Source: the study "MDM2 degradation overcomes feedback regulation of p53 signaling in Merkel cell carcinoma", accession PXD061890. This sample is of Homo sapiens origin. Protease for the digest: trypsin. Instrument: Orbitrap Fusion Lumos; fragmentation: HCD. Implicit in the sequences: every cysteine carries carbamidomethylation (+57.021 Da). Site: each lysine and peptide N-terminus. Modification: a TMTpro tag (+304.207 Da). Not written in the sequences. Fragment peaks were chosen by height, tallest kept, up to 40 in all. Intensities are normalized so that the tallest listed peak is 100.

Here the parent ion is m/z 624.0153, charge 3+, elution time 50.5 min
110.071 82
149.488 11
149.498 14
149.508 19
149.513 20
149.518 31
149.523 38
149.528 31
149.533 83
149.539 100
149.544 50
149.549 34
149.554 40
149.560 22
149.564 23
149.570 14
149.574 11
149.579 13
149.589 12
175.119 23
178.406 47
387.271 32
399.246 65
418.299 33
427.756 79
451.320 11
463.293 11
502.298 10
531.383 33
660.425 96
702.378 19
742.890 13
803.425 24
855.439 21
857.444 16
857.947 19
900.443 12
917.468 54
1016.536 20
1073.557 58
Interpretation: LIEHGVNTAEDLVR
Match confidence: very high
Mods: only the fixed ones | Molecular formula: C75[13C]7H137N21[15N]2O26 | Monoisotopic mass: 1869.0281 Da | Share of listed intensity explained: 48% | Species: Homo sapiens | Measured neutral mass: 1869.024 Da | Order not fixed by the main ion series: A9-E10, L12-V13
What each peak is:
110.071 82 imm. H
149.488 11 n/a
149.498 14 n/a
149.508 19 n/a
149.513 20 n/a
149.518 31 n/a
149.523 38 n/a
149.528 31 n/a
149.533 83 n/a
149.539 100 n/a
149.544 50 n/a
149.549 34 n/a
149.554 40 n/a
149.560 22 n/a
149.564 23 n/a
149.570 14 n/a
149.574 11 n/a
149.579 13 n/a
149.589 12 n/a
175.119 23 y1
178.406 47 n/a
387.271 32 y3
399.246 65 b4 2+
418.299 33 b1
427.756 79 b5 2+
451.320 11 n/a
463.293 11 n/a
502.298 10 y4
531.383 33 b2
660.425 96 b3
702.378 19 y6
742.890 13 n/a
803.425 24 y7
855.439 21 n/a
857.444 16 n/a
857.947 19 n/a
900.443 12 y8-NH3
917.468 54 y8
1016.536 20 y9
1073.557 58 y10